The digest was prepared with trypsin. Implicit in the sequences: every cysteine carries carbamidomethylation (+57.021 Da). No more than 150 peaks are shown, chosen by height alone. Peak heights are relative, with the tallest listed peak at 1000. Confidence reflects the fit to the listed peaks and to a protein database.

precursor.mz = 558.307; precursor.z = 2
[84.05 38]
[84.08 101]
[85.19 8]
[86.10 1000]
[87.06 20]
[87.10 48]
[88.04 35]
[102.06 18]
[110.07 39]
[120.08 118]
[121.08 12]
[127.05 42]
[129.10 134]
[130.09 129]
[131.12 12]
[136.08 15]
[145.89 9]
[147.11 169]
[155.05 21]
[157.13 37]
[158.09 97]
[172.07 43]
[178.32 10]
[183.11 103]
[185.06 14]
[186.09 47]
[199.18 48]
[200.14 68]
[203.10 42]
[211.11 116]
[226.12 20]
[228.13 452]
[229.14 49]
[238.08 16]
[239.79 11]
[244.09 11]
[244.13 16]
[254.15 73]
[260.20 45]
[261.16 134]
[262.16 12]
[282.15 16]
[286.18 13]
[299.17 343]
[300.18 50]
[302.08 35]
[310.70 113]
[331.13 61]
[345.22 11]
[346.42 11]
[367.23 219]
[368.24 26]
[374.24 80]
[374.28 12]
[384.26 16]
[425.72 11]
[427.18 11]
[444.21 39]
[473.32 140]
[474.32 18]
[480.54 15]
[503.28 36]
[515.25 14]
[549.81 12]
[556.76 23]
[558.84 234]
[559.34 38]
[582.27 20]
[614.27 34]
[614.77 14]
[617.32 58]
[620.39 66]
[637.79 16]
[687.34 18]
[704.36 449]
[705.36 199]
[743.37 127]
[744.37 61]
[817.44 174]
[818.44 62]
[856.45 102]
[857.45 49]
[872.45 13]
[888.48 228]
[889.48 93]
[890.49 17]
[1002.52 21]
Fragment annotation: 147.11 (y1+ +K), 261.16 (y2+ +N), 374.24 (y3+ +L), 503.28 (y4+ +E), 617.32 (y5+ +N), 704.36 (y6+ +S), 817.44 (y7+ +I), 888.48 (y8+ +A), 1002.52 (y9+ +N), 228.13 (b2+ +IN), 299.17 (b3+ +A), 129.10 (y1-H2O+), 130.09 (y1-NH3+), 244.13 (y2-NH3+), 211.11 (b2-NH3+), 282.15 (b3-NH3+), 200.14 (a2+), 158.09 (internal NA-CO), 186.09 (internal NA), 244.09 (internal NE), 331.13 (internal SNE), 444.21 (internal ISNE), 84.05 (immonium E-H2O), 84.08 (immonium K-NH3), 86.10 (immonium L/I), 87.06 (immonium N), 102.06 (immonium E), 87.10 (immonium L/I isotope), 229.14 (b2+ isotope), 262.16 (y2+ isotope), 300.18 (b3+ isotope), 705.36 (y6+ isotope), 818.44 (y7+ isotope)
Proposed peptide: INAISNELNK
Confidence: secure, 99%
Mods: none | Theoretical neutral mass: 1114.5982 Da | Bonds covered: 9 of 9 | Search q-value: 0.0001 | Taxon: Helicobacter pylori | Measured neutral mass: 1114.599 Da | Order not shown by the fragments: none